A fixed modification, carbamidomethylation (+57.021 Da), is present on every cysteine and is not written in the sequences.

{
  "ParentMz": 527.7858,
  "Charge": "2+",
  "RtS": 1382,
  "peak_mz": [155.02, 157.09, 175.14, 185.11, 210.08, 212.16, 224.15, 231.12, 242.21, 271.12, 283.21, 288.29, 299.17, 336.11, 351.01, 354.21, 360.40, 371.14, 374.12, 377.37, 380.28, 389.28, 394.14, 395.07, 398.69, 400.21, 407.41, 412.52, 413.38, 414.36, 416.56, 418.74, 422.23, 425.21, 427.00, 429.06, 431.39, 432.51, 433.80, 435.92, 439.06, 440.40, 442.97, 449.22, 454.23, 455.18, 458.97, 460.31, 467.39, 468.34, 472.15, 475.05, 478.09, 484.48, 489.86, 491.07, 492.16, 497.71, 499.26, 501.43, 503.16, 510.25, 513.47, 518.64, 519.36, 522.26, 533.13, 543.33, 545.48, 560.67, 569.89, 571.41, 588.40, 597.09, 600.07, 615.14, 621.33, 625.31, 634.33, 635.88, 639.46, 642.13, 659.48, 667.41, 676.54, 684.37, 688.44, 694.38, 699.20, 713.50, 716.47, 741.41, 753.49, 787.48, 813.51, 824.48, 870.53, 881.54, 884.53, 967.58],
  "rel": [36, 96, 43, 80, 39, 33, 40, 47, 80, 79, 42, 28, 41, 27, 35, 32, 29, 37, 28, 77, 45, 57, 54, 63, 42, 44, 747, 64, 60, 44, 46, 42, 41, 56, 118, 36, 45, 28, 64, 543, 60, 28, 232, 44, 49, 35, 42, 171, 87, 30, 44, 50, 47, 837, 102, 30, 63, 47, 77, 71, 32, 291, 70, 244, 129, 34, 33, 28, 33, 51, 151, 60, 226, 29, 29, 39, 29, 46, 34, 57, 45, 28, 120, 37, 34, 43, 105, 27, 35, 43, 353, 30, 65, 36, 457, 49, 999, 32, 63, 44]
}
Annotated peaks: y1 175.14; y2 288.29; y3 389.28; y4 460.31; y5 588.40; y6 659.48; y7 716.47; y8 813.51; y8++ 407.41; y9 870.53; y9++ 435.92; y10 967.58; y10++ 484.48; b2 185.11; b3 242.21; b6 467.39; y5-NH3 571.41; y9-H2O++ 427.00; b3-H2O 224.15; b6-H2O 449.22; a2 or y1-H2O 157.09; parent-H2O++ 518.64; b6 13C 468.34
Best candidate: SPGPGAQATIR
Match confidence: 99%
Modifications: none
Elemental formula: C44H75N15O15
Calculated monoisotopic mass: 1053.5567 Da
Precursor mass error: +0.3 ppm
Matched intensity: 57%
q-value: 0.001
Neutral mass: 1053.557 Da
Stretches of unproven order: none

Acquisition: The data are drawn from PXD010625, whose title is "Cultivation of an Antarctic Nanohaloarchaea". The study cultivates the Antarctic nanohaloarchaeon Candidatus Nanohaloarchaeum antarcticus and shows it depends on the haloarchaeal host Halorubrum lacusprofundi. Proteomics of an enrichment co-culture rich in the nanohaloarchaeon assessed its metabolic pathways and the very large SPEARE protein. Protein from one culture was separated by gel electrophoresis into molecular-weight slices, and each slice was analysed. Conditions of this sample: run type: fraction series; organism: Candidatus Nanohaloarchaeum antarcticus with Halorubrum lacusprofundi (enrichment co-culture); material: cells (whole cell protein extract); extract: SDS-PAGE gel slice, in-gel trypsin digest; fraction: gel slice above 315 kDa. Proteolysis was carried out with trypsin. MS instrument: Orbitrap Fusion Lumos. Fragments were measured at unit resolution, so match them within 0.5 m/z.